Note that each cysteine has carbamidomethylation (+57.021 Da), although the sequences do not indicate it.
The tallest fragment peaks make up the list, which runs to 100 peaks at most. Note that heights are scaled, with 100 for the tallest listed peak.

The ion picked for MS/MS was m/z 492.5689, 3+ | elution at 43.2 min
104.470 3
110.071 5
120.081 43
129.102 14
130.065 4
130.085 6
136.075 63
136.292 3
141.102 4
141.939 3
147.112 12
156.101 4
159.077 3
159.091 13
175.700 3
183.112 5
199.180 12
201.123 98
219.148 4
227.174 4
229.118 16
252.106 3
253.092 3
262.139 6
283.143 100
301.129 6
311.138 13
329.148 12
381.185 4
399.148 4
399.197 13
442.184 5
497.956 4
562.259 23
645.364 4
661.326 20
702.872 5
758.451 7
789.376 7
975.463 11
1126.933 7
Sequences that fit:
1) DLTGNWQVYHDK | near certain
Precursor error: +0.5 ppm
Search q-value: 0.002
Protein: Uncharacterized protein (GSPATT00015754001, A0DCX8)
Organism: Paramecium tetraurelia
Ion assignments: Imm-H = 110.07, y(1)-H2O = 129.10, y(1)-NH3 = 130.09, Imm-Y = 136.08, y(1) = 147.11, internal TG = 159.08, Imm-W = 159.09, a(2) = 201.12, b(2) = 229.12, internal HD = 253.09, y(2) = 262.14, internal NW = 301.13, y(3)-H2O = 381.19, y(3) = 399.20, y(4) = 562.26, y(5) = 661.33, y(7) = 975.46

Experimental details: Taxon: Paramecium tetraurelia. Protein digestion was performed with trypsin. Analysis was carried out on timsTOF Pro 2.